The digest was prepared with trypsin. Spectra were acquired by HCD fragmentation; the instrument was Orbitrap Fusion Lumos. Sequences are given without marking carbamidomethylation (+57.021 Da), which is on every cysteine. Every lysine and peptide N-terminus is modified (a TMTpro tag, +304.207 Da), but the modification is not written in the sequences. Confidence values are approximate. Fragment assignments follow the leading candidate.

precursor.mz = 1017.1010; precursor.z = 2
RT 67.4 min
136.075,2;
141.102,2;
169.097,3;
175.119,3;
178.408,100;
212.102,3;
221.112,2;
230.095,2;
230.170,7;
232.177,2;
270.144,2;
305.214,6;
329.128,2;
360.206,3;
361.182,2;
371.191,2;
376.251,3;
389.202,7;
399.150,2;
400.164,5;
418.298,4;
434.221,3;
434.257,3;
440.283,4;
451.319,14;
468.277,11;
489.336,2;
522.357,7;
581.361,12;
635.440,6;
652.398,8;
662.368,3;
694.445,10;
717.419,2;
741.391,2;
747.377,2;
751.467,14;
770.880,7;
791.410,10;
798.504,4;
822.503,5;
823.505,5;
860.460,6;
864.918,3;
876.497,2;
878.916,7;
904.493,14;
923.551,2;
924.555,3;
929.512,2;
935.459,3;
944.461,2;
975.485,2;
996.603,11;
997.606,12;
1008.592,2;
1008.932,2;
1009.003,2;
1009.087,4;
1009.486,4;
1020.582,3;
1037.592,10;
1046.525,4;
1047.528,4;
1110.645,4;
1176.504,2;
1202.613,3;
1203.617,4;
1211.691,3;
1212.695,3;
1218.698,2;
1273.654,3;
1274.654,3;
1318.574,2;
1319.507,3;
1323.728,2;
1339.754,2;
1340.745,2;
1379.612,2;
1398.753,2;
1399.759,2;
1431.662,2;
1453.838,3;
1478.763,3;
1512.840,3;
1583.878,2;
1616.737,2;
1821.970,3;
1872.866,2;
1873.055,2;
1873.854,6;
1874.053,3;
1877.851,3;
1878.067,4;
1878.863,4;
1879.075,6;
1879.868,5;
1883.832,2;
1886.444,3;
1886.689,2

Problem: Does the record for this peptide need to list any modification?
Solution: Modifications to report: none.

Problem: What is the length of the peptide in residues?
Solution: 12 amino acid residues.

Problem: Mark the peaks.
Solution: 136.075 -> Imm-Y, 305.214 -> intact tag, 440.283 -> a1, 451.319 -> y1, 468.277 -> b1, 522.357 -> y2, 581.361 -> b2, 635.440 -> y3, 694.445 -> b3, 798.504 -> y4, 822.503 -> b4, 823.505 -> b4 isotope, 923.551 -> b5, 996.603 -> y6, 997.606 -> y6 isotope, 1008.592 -> parent-17^2+, 1009.087 -> parent-17^2+ isotope, 1037.592 -> b6, 1110.645 -> y7, 1211.691 -> y8, 1212.695 -> y8 isotope, 1339.754 -> y9, 1398.753 -> b9, 1399.759 -> b9 isotope

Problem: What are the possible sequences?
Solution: YLLQTNPTYLAK - almost certain, 99%

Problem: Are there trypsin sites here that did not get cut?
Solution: Missed cleavages: none.